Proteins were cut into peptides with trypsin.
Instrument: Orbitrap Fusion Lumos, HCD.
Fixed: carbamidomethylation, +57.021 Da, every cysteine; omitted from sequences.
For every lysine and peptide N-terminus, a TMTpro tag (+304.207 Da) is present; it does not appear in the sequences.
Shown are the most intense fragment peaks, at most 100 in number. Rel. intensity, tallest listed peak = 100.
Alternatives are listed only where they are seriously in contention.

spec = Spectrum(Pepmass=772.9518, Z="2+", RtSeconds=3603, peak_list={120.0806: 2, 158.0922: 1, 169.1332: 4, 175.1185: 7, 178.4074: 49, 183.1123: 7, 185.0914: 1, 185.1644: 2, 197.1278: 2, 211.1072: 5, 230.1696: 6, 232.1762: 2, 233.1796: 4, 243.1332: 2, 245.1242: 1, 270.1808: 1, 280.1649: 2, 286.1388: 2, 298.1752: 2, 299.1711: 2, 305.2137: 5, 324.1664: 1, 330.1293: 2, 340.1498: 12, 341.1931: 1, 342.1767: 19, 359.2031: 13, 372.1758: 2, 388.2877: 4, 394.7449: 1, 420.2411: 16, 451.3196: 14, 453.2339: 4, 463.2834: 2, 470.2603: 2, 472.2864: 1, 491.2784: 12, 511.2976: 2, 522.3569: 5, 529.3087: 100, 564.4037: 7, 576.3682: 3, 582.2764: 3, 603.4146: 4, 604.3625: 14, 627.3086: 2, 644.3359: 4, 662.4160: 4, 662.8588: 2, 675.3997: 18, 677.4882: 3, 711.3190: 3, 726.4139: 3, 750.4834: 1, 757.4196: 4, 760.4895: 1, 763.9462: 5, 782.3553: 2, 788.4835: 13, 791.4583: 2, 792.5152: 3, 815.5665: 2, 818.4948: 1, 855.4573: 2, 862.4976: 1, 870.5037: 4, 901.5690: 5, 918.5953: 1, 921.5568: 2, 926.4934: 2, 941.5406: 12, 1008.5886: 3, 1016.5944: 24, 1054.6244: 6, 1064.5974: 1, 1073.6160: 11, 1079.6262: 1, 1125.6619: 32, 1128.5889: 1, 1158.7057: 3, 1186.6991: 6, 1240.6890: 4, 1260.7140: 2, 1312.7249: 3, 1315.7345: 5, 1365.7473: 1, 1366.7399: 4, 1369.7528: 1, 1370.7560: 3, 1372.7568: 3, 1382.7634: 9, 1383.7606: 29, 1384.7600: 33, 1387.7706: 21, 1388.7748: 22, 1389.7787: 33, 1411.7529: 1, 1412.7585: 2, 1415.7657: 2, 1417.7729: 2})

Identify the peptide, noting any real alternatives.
{"DAIAILDGIPSR": "99%"}

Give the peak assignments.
{"y_1-NH3": 158.0922, "y_1": 175.1185, "int PS": 185.0914, "y_2-NH3": 245.1242, "int IPS-H2O": 280.1649, "int LDG": 286.1388, "int IPS": 298.1752, "cleaved tag": 305.2137, "y_3-H2O": 341.1931, "y_3-NH3": 342.1767, "y_3": 359.2031, "b_1": 420.2411, "a_2": 463.2834, "y_4": 472.2864, "b_2": 491.2784, "y_5-H2O": 511.2976, "y_5": 529.3087, "a_3": 576.3682, "b_3": 604.3625, "y_6-NH3": 627.3086, "y_6": 644.3359, "b_4": 675.3997, "y_7": 757.4196, "a_5": 760.4895, "precursor-H2O++": 763.9462, "b_5": 788.4835, "y_8": 870.5037, "b_6": 901.5690, "y_9": 941.5406, "b_7": 1016.5944, "y_10": 1054.6244, "b_8": 1073.6160, "y_11": 1125.6619, "a_9": 1158.7057, "b_9": 1186.6991}

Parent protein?
Anaphase-promoting complex subunit 7 (ANAPC7, Q9UJX3), residues 120 to 131.

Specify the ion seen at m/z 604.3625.
Ion: b_3. m/z: 604.3625. Corresponds to the first 3 residues (DAI), charge 1+.

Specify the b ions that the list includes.
b1, b2, b3, b4, b5, b6, b7, b8 and b9.